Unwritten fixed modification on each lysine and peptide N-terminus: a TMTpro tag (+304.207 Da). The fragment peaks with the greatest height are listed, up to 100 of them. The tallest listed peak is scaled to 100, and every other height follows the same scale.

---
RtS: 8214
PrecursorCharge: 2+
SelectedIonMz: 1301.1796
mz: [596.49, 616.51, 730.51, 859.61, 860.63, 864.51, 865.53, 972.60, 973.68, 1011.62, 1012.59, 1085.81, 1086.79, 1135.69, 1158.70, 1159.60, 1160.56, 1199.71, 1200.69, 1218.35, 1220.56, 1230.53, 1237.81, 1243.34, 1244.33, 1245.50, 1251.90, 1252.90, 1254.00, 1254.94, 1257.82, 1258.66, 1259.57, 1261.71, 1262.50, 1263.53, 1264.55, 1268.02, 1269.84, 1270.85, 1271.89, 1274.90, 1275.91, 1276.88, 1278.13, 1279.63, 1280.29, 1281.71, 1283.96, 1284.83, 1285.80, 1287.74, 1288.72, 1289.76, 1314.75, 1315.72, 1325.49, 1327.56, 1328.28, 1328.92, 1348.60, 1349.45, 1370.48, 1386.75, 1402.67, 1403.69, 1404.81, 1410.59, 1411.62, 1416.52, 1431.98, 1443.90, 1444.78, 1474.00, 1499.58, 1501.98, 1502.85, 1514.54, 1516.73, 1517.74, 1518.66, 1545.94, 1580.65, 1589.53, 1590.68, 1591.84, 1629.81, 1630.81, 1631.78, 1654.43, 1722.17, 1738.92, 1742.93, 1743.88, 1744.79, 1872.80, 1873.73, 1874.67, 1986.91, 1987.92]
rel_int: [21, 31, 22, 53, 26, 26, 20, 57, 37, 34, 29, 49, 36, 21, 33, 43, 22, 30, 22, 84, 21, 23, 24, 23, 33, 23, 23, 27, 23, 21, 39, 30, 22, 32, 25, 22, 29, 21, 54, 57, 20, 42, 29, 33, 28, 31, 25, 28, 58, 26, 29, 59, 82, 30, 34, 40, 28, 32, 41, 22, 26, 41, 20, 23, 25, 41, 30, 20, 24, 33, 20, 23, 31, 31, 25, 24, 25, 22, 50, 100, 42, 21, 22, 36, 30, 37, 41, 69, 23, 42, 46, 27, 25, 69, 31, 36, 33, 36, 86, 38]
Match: PTINELLNDEFFTSGYIPAR 0.99
Monoisotopic mass: 2600.3447 Da
Matched intensity: 21%
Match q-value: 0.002
Source protein: Serine/threonine-protein kinase PLK1 (PLK1, P53350)
Organism: Homo sapiens
Observed mass: 2600.345 Da
Peak identities:
* 616.51 = b3
* 730.51 = b4
* 859.61 = b5
* 860.63 = b5+i
* 864.51 = y8
* 972.60 = b6
* 973.68 = b6+i
* 1011.62 = y9
* 1085.81 = b7
* 1086.79 = b7+i
* 1158.70 = y10
* 1199.71 = b8
* 1200.69 = b8+i
* 1287.74 = y11
* 1314.75 = b9
* 1402.67 = y12
* 1443.90 = b10
* 1516.73 = y13
* 1629.81 = y14
* 1742.93 = y15

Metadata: Sample species: Homo sapiens. The peptides come from proteins digested with trypsin. Fragment spectra were generated by CID and measured on Orbitrap Fusion Lumos. MS2 resolution: low (0.5 m/z tolerance).